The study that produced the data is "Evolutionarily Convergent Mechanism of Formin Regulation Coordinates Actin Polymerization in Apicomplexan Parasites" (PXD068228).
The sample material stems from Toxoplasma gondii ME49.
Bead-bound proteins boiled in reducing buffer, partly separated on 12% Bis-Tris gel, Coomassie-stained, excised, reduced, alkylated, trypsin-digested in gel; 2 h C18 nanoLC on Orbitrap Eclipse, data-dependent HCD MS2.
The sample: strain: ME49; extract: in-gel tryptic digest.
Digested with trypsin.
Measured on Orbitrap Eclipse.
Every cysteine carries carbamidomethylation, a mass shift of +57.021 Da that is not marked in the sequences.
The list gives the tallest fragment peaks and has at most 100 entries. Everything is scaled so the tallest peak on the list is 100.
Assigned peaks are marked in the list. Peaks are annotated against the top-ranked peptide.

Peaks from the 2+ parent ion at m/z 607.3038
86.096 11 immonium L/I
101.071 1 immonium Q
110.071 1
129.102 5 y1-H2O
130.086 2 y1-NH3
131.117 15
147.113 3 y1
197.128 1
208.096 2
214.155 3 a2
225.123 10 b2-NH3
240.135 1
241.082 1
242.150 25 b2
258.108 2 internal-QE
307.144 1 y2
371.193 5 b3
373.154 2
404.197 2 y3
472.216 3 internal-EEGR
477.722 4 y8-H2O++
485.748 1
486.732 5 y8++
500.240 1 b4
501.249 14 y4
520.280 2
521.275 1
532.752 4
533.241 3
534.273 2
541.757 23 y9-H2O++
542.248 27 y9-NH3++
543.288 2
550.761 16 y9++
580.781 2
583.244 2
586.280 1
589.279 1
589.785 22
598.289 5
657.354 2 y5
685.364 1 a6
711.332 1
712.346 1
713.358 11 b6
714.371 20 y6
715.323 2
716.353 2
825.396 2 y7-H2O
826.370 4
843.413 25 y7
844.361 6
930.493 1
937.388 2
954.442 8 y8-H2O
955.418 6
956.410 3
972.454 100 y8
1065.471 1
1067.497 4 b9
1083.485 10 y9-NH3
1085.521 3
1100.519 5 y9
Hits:
1. LQEEGRPPCK (0.99)
PTMs: only the fixed ones
Chemical formula: C50H84N16O17S
Theoretical neutral mass: 1212.5921 Da
Error: +0.8 ppm
Explained intensity: 77%
Bond coverage: 9 of 9
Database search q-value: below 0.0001